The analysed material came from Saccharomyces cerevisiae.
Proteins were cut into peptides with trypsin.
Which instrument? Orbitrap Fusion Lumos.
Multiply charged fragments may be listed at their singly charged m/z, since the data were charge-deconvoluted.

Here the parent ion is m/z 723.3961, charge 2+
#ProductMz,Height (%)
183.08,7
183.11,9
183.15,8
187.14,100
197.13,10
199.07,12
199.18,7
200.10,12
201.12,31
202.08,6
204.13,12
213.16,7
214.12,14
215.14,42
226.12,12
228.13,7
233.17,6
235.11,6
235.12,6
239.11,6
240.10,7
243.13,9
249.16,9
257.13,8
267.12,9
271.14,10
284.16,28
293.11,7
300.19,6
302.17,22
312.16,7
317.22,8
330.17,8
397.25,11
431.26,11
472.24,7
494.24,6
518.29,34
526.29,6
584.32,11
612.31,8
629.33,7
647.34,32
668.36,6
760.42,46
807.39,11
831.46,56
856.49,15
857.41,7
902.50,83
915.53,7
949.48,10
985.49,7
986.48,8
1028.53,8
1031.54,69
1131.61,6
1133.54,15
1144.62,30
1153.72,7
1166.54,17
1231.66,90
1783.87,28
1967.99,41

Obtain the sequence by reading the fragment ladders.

For precursor m/z 723.3961 and charge 2+: neutral mass 1444.778 Da.

y-ion ladder, read starting at the C-terminus, from H2O plus a proton (19.018):
y2 204.13: +185.11 = a gap, perhaps G + K
y3 317.22: +113.09 = L/I
y4 431.26: +114.04 = N
y5 518.29: +87.03 = S
y6 647.34: +129.05 = E
y7 760.42: +113.08 = L/I
y8 831.46: +71.04 = A
y9 902.50: +71.04 = A
y10 1031.54: +129.04 = E
y11 1144.62: +113.08 = L/I
y12 1231.66: +87.04 = S
Last y ion to whole peptide (MH+): 214.12 = a gap, perhaps L/I + T

b series, N-terminal residue first, counted from a proton (1.007):
b2 215.14: +214.13 = a gap, perhaps L/I + T
b3 302.17: +87.03 = S

The steps fix {214.13}SLEAALESNL{185.11}, where a mass stands for residues that they leave open. Read L as L or I.

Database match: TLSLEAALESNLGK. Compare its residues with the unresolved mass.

TL weighs 214.132, for the gap of 214.13.
GK weighs 185.116, for the gap of 185.11.
Whole peptide: calculated 1444.777 Da, measured 1444.778.

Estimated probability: 0.99
Ion assignments:
| m/z | ion |
|---|---|
| 183.11 | internal LS-H2O |
| 187.14 | a2 |
| 197.13 | b2-H2O |
| 201.12 | internal LS |
| 202.08 | internal SN |
| 204.13 | y2 |
| 215.14 | b2 |
| 228.13 | internal NL |
| 243.13 | internal LE |
| 284.16 | b3-H2O |
| 300.19 | y3-NH3 |
| 302.17 | b3 |
| 312.16 | internal SLE-H2O |
| 317.22 | y3 |
| 330.17 | internal SLE |
| 397.25 | b4-H2O |
| 431.26 | y4 |
| 518.29 | y5 |
| 526.29 | b5-H2O |
| 629.33 | y6-H2O |
| 647.34 | y6 |
| 668.36 | b7-H2O |
| 760.42 | y7 |
| 831.46 | y8 |
| 902.50 | y9 |
| 1031.54 | y10 |
| 1144.62 | y11 |
| 1231.66 | y12 |